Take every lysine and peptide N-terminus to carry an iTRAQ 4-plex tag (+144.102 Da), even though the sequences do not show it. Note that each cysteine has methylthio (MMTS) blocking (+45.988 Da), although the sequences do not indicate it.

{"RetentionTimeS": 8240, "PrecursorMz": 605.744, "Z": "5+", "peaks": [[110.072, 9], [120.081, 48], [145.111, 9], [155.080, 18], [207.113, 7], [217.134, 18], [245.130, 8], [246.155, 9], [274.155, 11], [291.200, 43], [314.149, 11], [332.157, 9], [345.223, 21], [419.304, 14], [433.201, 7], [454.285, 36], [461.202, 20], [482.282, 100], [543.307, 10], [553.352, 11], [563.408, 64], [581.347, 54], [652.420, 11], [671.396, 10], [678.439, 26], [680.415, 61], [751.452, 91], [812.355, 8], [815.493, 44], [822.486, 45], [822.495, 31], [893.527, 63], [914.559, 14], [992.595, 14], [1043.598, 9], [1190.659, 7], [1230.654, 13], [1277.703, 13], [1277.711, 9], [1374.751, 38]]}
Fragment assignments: 563.41 y2 | 678.44 y3 | 815.49 y4 | 914.56 y5 | 1043.60 y6 | 1190.66 y7 | 1277.71 y8 | 1374.75 y9 | 246.16 b1 | 345.22 b2 | 482.28 b3 | 581.35 b4 | 680.42 b5 | 751.45 b6 | 822.50 b7 | 893.53 b8 | 992.60 b9 | 454.29 a3 | 553.35 a4 | 652.42 a5 | 155.08 internal PG | 314.15 internal FPS-H2O | 332.16 internal FPS | 461.20 internal PSFE | 110.07 H immonium | 120.08 F immonium
Rank 1: TVHVVAAAVLPGFPFPSFEVHDKK (0.99)
Mods: only the fixed ones; Formula: C136[13C]9H222N33[15N]3O34; Calculated monoisotopic mass: 3023.6962 Da; Bond coverage: 17 of 23; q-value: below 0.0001; Measured neutral mass: 3023.684 Da

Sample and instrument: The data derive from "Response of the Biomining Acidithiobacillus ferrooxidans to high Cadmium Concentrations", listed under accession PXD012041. The sample derives from Acidithiobacillus ferrooxidans ATCC 53993. Conditions of this sample: strain: ATCC 53993; material: cells; itraq mix: control (114), adapted to 100 mM CdSO4 (115), 60 min shock in 75 mM CdSO4 (116). The sample was digested using trypsin. These spectra were measured on TripleTOF 5600.